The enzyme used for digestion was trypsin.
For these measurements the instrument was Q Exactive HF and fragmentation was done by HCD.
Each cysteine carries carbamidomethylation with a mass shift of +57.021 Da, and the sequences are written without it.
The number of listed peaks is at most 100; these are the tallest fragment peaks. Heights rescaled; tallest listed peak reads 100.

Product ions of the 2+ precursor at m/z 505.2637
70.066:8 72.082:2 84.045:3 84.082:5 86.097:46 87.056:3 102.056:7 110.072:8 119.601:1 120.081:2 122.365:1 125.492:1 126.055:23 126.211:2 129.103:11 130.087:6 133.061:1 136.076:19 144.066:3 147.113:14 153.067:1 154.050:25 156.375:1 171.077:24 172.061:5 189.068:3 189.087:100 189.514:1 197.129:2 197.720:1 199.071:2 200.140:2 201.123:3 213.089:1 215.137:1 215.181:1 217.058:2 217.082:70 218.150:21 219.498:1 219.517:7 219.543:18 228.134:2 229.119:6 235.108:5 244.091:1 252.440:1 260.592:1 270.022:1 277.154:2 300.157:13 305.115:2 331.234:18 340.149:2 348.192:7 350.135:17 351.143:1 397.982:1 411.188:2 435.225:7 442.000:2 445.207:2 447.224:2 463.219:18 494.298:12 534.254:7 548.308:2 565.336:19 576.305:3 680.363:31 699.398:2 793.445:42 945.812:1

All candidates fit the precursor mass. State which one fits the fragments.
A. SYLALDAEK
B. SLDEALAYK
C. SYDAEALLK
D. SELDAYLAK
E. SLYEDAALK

Best fit: D

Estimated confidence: confident, 99%
Identified fragments:
* 147.113 = y(1)
* 218.150 = y(2)
* 331.234 = y(3)
* 494.298 = y(4)
* 565.336 = y(5)
* 680.363 = y(6)
* 793.445 = y(7)
* 217.082 = b(2)
* 129.103 = y(1)-H2O
* 130.087 = y(1)-NH3
* 200.140 = y(2)-H2O
* 201.123 = y(2)-NH3
* 548.308 = y(5)-NH3
* 199.071 = b(2)-H2O
* 189.087 = a(2)
* 229.119 = int LD
* 235.108 = int AY
* 277.154 = int YL
* 300.157 = int LDA
* 348.192 = int AYL
* 350.135 = int DAY
* 463.219 = int LDAY
* 84.045 = imm(E-H2O)
* 84.082 = imm(K-NH3)
* 86.097 = imm(L/I)
* 102.056 = imm(E)
* 136.076 = imm(Y)